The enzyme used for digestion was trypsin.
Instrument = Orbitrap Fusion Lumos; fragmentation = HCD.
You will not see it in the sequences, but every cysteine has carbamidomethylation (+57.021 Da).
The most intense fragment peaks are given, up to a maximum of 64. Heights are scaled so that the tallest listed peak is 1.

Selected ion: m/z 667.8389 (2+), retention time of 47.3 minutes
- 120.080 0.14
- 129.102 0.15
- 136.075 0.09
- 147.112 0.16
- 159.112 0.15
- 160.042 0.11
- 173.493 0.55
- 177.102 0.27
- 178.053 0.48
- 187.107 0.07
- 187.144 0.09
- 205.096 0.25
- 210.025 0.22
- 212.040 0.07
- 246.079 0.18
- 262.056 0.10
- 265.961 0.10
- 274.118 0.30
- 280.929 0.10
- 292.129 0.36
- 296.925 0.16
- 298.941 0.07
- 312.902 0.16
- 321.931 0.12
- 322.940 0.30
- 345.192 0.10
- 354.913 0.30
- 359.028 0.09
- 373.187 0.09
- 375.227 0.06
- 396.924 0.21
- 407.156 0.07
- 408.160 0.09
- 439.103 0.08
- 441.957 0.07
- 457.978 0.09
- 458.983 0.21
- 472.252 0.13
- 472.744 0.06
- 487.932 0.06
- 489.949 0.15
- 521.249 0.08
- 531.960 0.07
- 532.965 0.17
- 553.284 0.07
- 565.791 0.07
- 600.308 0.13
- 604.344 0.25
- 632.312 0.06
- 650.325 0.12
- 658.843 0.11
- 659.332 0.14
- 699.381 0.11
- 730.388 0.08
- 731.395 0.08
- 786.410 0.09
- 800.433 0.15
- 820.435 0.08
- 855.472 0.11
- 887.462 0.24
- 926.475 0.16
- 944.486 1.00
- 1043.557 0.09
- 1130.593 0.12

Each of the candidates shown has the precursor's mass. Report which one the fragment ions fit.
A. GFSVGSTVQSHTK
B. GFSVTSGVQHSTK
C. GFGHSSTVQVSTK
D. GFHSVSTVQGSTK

A: GFSVGSTVQSHTK. Matches (b and y ions) = 13 for A, 11 for B, 4 for C and 4 for D.

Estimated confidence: firm
Peak identities:
mz,ion
147.112,y1+
472.252,y4+
600.308,y5+
699.381,y6+
800.433,y7+
887.462,y8+
944.486,y9+
472.744,y9++
1043.557,y10+
1130.593,y11+
565.791,y11++
205.096,b2+
292.129,b3+
129.102,y1-H2O+
926.475,y9-H2O+
274.118,b3-H2O+
373.187,b4-H2O+
177.102,a2+
658.843,parent-H2O++
659.332,parent-NH3++
159.112,int. SV-CO
187.107,int. SV
120.080,immonium F